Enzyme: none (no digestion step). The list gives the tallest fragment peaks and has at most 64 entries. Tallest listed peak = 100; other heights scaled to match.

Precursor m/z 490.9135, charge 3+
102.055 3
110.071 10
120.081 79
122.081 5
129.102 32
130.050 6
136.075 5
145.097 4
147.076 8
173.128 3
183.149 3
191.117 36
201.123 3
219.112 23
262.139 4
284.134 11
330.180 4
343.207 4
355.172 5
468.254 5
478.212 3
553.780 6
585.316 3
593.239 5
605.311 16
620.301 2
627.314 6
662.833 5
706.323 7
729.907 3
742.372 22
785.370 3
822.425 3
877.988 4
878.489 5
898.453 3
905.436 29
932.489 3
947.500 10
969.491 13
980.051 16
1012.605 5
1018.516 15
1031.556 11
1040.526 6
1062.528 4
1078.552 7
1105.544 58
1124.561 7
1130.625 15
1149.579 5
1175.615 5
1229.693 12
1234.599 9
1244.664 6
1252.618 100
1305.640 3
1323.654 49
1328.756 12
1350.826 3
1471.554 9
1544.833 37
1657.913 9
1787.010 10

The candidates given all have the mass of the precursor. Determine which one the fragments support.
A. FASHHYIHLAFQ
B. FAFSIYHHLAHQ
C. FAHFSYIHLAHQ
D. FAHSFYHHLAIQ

B fits best. Matching b and y ions: 6 for A, 13 for B, 9 for C and 5 for D.

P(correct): 99%
Annotated peaks: 110.071 is immonium H; 120.081 is immonium F; 130.050 is y1-NH3; 136.075 is immonium Y; 147.076 is y1; 173.128 is internal SI-CO; 191.117 is a2; 201.123 is internal SI; 219.112 is b2; 284.134 is y2; 355.172 is y3; 468.254 is y4; 605.311 is y5; 662.833 is b11++; 742.372 is y6; 905.436 is y7; 1018.516 is y8; 1105.544 is y9; 1234.599 is y10-H2O; 1252.618 is y10; 1305.640 is y11-H2O; 1323.654 is y11